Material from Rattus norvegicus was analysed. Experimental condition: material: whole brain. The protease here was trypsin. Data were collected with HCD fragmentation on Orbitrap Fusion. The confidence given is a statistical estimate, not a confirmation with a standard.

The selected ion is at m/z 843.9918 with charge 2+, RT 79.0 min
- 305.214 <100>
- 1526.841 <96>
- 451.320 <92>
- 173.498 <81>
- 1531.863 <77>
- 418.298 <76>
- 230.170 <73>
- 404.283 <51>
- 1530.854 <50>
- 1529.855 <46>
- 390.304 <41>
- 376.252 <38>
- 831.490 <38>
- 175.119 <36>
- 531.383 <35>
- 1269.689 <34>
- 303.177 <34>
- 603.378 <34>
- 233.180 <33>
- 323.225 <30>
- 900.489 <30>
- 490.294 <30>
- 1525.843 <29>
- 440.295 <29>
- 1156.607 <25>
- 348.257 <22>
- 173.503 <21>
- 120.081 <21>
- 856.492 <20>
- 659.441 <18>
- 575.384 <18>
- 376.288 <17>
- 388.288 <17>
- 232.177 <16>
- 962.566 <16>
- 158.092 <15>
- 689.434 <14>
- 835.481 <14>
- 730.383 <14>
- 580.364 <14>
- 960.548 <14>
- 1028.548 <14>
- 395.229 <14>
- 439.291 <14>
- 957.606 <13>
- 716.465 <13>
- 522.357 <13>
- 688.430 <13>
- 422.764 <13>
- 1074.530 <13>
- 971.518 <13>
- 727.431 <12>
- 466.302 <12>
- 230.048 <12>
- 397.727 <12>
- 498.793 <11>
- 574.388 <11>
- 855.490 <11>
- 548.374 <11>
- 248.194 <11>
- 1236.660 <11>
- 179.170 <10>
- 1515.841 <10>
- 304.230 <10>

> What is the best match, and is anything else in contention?
(tmtpro)-LLQQGLAQVEAGR, secure

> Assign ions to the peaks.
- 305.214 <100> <intact tag>
- 1526.841 <96> <unassigned>
- 451.320 <92> <unassigned>
- 173.498 <81> <unassigned>
- 1531.863 <77> <unassigned>
- 418.298 <76> <b1>
- 230.170 <73> <unassigned>
- 404.283 <51> <unassigned>
- 1530.854 <50> <unassigned>
- 1529.855 <46> <unassigned>
- 390.304 <41> <a1>
- 376.252 <38> <unassigned>
- 831.490 <38> <unassigned>
- 175.119 <36> <y1>
- 531.383 <35> <b2>
- 1269.689 <34> <y12>
- 303.177 <34> <y3>
- 603.378 <34> <unassigned>
- 233.180 <33> <unassigned>
- 323.225 <30> <unassigned>
- 900.489 <30> <y9>
- 490.294 <30> <unassigned>
- 1525.843 <29> <unassigned>
- 440.295 <29> <unassigned>
- 1156.607 <25> <y11>
- 348.257 <22> <unassigned>
- 173.503 <21> <unassigned>
- 120.081 <21> <unassigned>
- 856.492 <20> <unassigned>
- 659.441 <18> <b3>
- 575.384 <18> <unassigned>
- 376.288 <17> <unassigned>
- 388.288 <17> <unassigned>
- 232.177 <16> <unassigned>
- 962.566 <16> <unassigned>
- 158.092 <15> <y1-NH3>
- 689.434 <14> <unassigned>
- 835.481 <14> <precursor-NH3^2+>
- 730.383 <14> <y7>
- 580.364 <14> <unassigned>
- 960.548 <14> <unassigned>
- 1028.548 <14> <y10>
- 395.229 <14> <unassigned>
- 439.291 <14> <unassigned>
- 957.606 <13> <b6>
- 716.465 <13> <unassigned>
- 522.357 <13> <unassigned>
- 688.430 <13> <unassigned>
- 422.764 <13> <unassigned>
- 1074.530 <13> <unassigned>
- 971.518 <13> <unassigned>
- 727.431 <12> <unassigned>
- 466.302 <12> <unassigned>
- 230.048 <12> <unassigned>
- 397.727 <12> <unassigned>
- 498.793 <11> <unassigned>
- 574.388 <11> <unassigned>
- 855.490 <11> <unassigned>
- 548.374 <11> <unassigned>
- 248.194 <11> <unassigned>
- 1236.660 <11> <unassigned>
- 179.170 <10> <unassigned>
- 1515.841 <10> <unassigned>
- 304.230 <10> <unassigned>

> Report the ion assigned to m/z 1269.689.
The peak at m/z 1269.689 comes from y12, that is, the last 12 residues (LQQGLAQVEAGR), charge 1+.

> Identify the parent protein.
Neurosecretory protein VGF (Vgf, P20156), residues 299 to 311.